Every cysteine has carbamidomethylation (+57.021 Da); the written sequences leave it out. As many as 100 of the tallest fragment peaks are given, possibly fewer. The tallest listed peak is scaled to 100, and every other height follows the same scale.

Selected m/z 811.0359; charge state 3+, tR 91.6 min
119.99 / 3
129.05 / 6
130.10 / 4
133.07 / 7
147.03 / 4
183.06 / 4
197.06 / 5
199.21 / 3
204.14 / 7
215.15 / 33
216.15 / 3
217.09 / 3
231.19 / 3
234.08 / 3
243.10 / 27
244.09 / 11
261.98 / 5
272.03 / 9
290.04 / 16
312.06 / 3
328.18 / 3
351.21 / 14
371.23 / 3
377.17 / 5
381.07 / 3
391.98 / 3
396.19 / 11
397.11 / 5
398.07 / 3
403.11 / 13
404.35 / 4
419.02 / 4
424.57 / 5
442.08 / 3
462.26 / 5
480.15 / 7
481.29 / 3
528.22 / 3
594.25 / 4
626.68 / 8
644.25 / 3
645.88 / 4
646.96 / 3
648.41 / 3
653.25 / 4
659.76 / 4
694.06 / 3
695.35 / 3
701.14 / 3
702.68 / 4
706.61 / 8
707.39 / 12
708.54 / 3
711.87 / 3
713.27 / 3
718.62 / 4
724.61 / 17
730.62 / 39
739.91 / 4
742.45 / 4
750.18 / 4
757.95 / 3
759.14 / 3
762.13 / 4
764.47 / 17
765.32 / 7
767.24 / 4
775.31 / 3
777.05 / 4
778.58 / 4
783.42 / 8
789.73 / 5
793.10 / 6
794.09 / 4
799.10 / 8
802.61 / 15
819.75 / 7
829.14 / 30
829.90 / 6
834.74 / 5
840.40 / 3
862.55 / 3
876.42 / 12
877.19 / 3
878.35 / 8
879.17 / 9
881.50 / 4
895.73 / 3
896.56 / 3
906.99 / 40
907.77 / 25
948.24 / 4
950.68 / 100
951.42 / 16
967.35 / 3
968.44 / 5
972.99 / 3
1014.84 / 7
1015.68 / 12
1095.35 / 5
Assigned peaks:
m/z 147.03: y1
m/z 204.14: y2
m/z 351.21: y3
m/z 480.15: y4
m/z 876.42: y8
m/z 626.68: y11 2+
m/z 764.47: y13 2+
m/z 829.14: y14 2+
m/z 878.35: y15 2+
m/z 906.99: y16 2+
m/z 950.68: y17 2+
m/z 730.62: y19 3+
m/z 243.10: b2
m/z 403.11: b3
m/z 775.31: b7
m/z 215.15: a2
m/z 119.99: imm(F)
m/z 481.29: y4 13C
Rank 1: IECESGVEDCGRYPSVIEFGK
Match confidence: 99%
PTMs: only the fixed ones
Chemical formula: C103H159N27O37S2
Calculated mass: 2430.0832 Da
Error: +1.1 ppm
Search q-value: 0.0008
Protein match: Histone acetyltransferase KAT6B (Kat6b, Q8BRB7)
Residues: 525-545
Protein's organism: Mus musculus
Precursor neutral mass: 2430.086 Da
Order not shown by the fragments: I1-E2, D9-C10, G11-Y13, P14-I17

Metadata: The sample analysed here came from Mus musculus. Conditions of this sample: strain: E14 embryonic stem cells; material: nuclear extract; genotype: endogenous N-terminal FLAG-HA-tagged Kat6b; treatment: FLAG affinity purification, bait KAT6B; extract: anti-FLAG pull-down eluate, in-gel trypsin digest. Cleavage enzyme: trypsin. These are HCD spectra acquired on Orbitrap Fusion Lumos. Fragment m/z values are accurate only to about 0.5.